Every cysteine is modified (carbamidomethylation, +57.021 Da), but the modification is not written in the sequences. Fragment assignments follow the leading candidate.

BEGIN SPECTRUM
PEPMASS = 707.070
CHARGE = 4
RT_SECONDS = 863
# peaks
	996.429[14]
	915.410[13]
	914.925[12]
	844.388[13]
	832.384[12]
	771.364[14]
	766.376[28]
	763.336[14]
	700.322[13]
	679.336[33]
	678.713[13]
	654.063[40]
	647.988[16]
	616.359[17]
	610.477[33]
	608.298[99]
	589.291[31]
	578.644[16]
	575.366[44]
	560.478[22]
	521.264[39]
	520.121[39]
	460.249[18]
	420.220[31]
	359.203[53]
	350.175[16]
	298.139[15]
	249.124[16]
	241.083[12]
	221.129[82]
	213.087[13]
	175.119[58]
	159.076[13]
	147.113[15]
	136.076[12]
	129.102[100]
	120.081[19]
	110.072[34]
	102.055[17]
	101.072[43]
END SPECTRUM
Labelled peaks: 175.119 [y(1)]; 420.220 [y(4)]; 521.264 [y(5)]; 608.298 [y(6)]; 679.336 [y(7)]; 766.376 [y(8)]; 996.429 [y(10)]; 249.124 [b(2)]; 914.925 [b(17)++]; 221.129 [a(2)]; 101.072 [imm Q]; 120.081 [imm F]; 136.076 [imm Y]
Top candidate: TFSAQTDKYRGDTSQAADDSASTTGSR as its M+1 isotope (prob. 0.55) / TFSAQTDKYRGDTSQ(deam)AADDSASTTGSR (prob. 0.15) / TFSAQ(deam)TDKYRGDTSQAADDSASTTGSR (prob. 0.15)

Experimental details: Source organism: Homo sapiens. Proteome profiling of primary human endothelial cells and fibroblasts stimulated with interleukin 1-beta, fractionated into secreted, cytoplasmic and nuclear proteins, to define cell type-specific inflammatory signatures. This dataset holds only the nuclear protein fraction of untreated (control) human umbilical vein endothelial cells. The sample: strain: primary human umbilical vein endothelial cells (HUVEC); material: cells; extract: nuclear protein fraction; treatment: untreated control; method: Q Exactive, data-dependent label-free. Protease: trypsin. Note that fragmentation was by HCD.